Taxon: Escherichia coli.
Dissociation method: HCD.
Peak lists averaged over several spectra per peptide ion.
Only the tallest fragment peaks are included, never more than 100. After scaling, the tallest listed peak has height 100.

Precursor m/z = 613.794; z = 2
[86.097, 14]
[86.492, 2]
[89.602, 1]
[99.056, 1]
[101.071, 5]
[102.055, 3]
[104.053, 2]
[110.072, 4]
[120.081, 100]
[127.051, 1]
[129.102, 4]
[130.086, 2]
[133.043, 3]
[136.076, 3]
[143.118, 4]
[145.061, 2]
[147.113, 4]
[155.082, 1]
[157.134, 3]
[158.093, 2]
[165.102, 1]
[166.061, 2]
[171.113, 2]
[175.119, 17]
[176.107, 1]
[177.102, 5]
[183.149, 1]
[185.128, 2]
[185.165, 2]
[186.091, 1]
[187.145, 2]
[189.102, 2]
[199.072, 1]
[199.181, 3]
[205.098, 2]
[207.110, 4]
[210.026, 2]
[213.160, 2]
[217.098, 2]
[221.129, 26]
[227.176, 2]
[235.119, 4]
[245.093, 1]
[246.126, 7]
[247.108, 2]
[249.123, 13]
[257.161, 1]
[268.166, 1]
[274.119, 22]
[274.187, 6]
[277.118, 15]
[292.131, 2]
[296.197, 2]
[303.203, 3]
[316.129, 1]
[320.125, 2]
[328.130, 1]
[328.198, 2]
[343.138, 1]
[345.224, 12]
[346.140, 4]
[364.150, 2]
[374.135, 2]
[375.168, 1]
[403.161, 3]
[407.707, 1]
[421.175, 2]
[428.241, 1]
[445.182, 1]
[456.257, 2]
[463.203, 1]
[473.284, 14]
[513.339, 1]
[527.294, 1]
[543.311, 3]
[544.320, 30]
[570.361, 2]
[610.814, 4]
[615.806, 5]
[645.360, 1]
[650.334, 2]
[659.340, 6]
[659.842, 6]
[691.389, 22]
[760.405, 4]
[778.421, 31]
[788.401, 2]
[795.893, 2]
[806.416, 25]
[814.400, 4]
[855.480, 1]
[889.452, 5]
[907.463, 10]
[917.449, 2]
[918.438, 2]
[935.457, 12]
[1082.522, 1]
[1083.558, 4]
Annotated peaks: Imm-F = 120.081; y5 = 544.320; y7 = 806.416; b3-H2O = 274.119; y6 = 691.389; y1 = 175.119; internal FE = 277.118; y4 = 473.284; internal FE-CO = 249.123; y8 = 935.457; y3 = 345.224; y2 = 274.187; Imm-Q = 101.071; internal AV-CO = 143.118; internal SFE-H2O = 346.140; Imm-E = 102.055; b4-H2O = 403.161; b2 = 145.061; y8-H2O = 917.449; y4-NH3 = 456.257; b3 = 292.131; y1-NH3 = 158.093; internal SFE = 364.150; y7-H2O = 788.401; b4 = 421.175; y3-NH3 = 328.198; y8-NH3 = 918.438; internal AV = 171.113; y9 = 1082.522; b2-H2O = 127.051; y5-NH3 = 527.294; y2-NH3 = 257.161
Shortlist:
- GSFES[+27.9949]FAQAVR (confidence 99%)
Modifications: formylation on S5
Formula: C54H79N15O18
Calculated mass: 1225.5728 Da
Intensity explained: 59%
Cleavages seen: 9 of 10
Source protein: Galactitol 1-phosphate 5-dehydrogenase (gatD, P0A9S3)
Species: Escherichia coli
Residues the ladder does not order: G1-S2